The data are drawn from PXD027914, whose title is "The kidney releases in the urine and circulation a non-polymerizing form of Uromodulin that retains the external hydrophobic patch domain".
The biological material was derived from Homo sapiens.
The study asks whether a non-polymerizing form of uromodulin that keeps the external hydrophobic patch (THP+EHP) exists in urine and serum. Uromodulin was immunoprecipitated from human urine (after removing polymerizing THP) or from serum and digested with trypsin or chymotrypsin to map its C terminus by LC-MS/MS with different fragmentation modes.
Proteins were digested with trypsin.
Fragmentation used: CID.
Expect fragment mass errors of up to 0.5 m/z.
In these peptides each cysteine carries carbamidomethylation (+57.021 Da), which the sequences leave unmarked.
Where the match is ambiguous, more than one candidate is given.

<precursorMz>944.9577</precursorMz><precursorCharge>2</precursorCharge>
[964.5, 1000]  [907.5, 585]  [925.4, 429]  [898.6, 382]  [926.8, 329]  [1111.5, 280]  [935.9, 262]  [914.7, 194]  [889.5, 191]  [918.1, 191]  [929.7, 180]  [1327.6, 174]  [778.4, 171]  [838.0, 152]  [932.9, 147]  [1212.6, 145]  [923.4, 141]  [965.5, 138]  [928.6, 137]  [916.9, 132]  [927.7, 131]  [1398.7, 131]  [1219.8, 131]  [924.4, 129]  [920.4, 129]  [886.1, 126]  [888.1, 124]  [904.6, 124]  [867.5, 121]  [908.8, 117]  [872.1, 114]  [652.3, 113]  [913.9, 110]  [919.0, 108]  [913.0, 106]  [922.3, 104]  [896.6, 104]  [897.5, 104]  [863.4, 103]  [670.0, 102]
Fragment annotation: 652.3 y6, 867.5 y8, 964.5 y9, 1111.5 y10, 1212.6 y11, 1327.6 y12, 1398.7 y13, 838.0 y15^2, 778.4 b7, 925.4 b8, 898.6 b16-H2O^2, 907.5 b16^2 or b8-H2O, 935.9 precursor-H2O^2, 965.5 y9 iso1
Possible sequences:
#1 TLYLADTFPTNFRDSAG [99%]
Theoretical neutral mass: 1887.9003 Da
Precursor error: +0.3 ppm
Bond coverage: 8 of 16
Protein: Plasma serine protease inhibitor (SERPINA5, P05154)
Residues whose order the peaks leave open: T1-L2, Y3-L4, T10-N11, F12-G17